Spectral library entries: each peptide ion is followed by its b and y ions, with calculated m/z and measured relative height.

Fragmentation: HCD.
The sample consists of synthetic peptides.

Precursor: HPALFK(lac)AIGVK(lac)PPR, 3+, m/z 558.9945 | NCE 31
175.119=44.1 "y1+"
185.116=13.0 "y3++"
210.124=1.7 "b4++"
235.119=18.3 "b2+"
285.174=16.0 "y4++"
306.156=11.0 "b3+"
334.708=2.1 "y5++"
363.219=1.7 "y6++"
369.224=43.8 "y3+"
383.716=19.0 "b6++"
419.235=14.8 "b7++"
419.240=14.8 "b4+"
419.761=1.7 "y7++"
504.287=2.7 "b9++"
566.309=10.7 "b5+"
569.341=29.1 "y4+"
668.409=9.6 "y5+"
685.414=0.6 "y11++"
702.406=2.0 "b12++"
725.430=100.0 "y6+"
766.425=13.0 "b6+"
837.462=23.0 "b7+"
838.515=33.6 "y7+"
909.552=8.9 "y8+"
950.546=4.5 "b8+"
1007.567=8.9 "b9+"
1106.636=4.7 "b10+"

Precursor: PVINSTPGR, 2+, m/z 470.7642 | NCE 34
175.119=11.6 "y1+"
197.128=54.8 "b2+"
232.140=1.2 "y2+"
310.213=4.0 "b3+"
329.193=12.2 "y3+"
424.255=2.2 "b4+"
430.241=7.0 "y4+"
517.273=19.8 "y5+"
612.335=0.8 "b6+"
631.316=60.3 "y6+"
744.400=100.0 "y7+"
843.468=26.1 "y8+"

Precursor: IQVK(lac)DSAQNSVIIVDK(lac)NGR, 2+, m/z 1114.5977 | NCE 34
175.119=14.6 "y1+"
232.140=12.0 "y2+"
242.150=100.0 "b2+"
341.218=23.8 "b3+"
346.183=13.3 "y3+"
541.334=10.4 "b4+"
546.299=79.6 "y4+"
656.361=7.9 "b5+"
661.326=62.5 "y5+"
760.395=60.9 "y6+"
814.430=5.4 "b7+"
873.479=71.5 "y7+"
986.563=64.8 "y8+"
1085.631=19.5 "y9+"
1172.663=36.8 "y10+"
1286.706=44.4 "y11+"
1414.765=28.0 "y12+"
1485.802=18.1 "y13+"
1572.834=34.8 "y14+"
1687.861=30.8 "y15+"
1887.977=11.7 "y16+"